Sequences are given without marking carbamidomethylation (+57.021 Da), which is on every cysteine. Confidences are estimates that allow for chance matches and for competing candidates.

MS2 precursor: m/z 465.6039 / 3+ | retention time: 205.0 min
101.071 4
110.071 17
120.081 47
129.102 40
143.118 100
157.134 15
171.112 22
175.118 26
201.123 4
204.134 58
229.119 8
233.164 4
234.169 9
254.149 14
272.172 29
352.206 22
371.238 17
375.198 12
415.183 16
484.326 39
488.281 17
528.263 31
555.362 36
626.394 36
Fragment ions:
immonium Q: 101.07
y1: 175.12
a2: 201.12
b2: 229.12
y2: 272.17
y3: 371.24
internal DIDA: 415.18
y4: 484.33
b5: 528.26
y5: 555.36
y6: 626.39
Best hit: IDIDALQAALVPR (confidence 0.99)
Elemental formula: C62H107N17O19
Calculated monoisotopic mass: 1393.7929 Da
Share of listed intensity explained: 39%
Source protein: Glycosyl transferase (PP_4943, Q88D84)
Measured neutral mass: 1393.790 Da
Order not fixed by the main ion series: I1-D2, I3-A5, L6-Q7

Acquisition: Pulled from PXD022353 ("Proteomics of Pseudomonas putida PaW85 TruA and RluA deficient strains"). Sample organism: Pseudomonas putida KT2440. Conditions of this sample: strain: PaW85 (KT2440 isogenic); material: whole cells; genotype: rluA deletion; medium: M9 glucose + casamino acids; time: mid-log phase. Digested with trypsin. Recorded on LTQ Orbitrap XL.